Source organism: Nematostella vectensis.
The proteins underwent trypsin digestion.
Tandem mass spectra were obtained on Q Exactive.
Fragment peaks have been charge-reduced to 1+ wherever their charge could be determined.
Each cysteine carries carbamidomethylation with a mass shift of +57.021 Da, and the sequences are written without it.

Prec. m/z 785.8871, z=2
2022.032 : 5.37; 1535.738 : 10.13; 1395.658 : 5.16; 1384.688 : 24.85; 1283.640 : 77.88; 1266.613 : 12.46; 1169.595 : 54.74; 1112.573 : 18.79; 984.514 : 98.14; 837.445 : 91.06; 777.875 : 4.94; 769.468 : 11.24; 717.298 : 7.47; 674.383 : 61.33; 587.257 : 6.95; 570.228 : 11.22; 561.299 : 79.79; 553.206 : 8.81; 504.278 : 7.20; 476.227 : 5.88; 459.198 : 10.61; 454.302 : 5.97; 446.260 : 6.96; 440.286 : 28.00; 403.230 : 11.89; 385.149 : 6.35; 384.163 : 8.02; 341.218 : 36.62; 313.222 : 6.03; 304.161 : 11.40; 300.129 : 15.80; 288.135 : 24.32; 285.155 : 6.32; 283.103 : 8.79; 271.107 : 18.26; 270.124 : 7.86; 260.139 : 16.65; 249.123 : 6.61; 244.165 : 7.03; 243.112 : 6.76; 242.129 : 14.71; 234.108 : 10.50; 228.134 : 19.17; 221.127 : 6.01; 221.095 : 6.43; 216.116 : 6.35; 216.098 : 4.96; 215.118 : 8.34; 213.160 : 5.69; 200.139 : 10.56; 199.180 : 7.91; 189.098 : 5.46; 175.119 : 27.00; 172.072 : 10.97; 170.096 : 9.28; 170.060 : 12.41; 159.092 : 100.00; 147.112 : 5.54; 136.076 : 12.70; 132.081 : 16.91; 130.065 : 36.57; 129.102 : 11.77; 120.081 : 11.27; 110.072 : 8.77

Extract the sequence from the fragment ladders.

Precursor m/z = 785.8871, charge = 2+, neutral mass = 1569.760 Da.

y-ion ladder, read starting at the C-terminus, from H2O plus a proton (19.018):
y1 175.119: +156.101 = R
y2 304.161: +129.042 = E
y3 403.230: +99.069 = V
y4 504.278: +101.048 = T
y5 561.299: +57.021 = G
y6 674.383: +113.084 = L/I
y7 837.445: +163.062 = Y
y8 984.514: +147.069 = F
y9 1112.573: +128.059 = Q
y10 1169.595: +57.022 = G
y11 1283.640: +114.045 = N
y12 1384.688: +101.048 = T
From the end of the y ladder to the whole peptide (MH+): 186.08 = W

Take a proton (1.007) as the start and read the b series from the N-terminus:
b2 288.135: +287.128 = tentatively M + R, or T + W, order unknown
b4 459.198: +171.063 = tentatively G + N, order unknown
b5 587.257: +128.059 = Q

It matches WTNGQFYLGTVER, which is 1569.758 Da by calculation. The steps do not tell L from I, so the letters chosen there are not shown by the ladders.

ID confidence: 0.99
Peak labels: 120.081 imm. F; 136.076 imm. Y; 159.092 imm. W; 172.072 internal NG; 175.119 y1; 216.098 internal TN; 260.139 a2; 270.124 b2-H2O; 288.135 b2; 300.129 internal NGQ; 304.161 y2; 384.163 b3-H2O; 385.149 b3-NH3; 403.230 y3; 459.198 b4; 504.278 y4; 561.299 y5; 570.228 b5-NH3; 587.257 b5; 674.383 y6; 717.298 b6-NH3; 837.445 y7; 984.514 y8; 1112.573 y9; 1169.595 y10; 1266.613 y11-NH3; 1283.640 y11; 1384.688 y12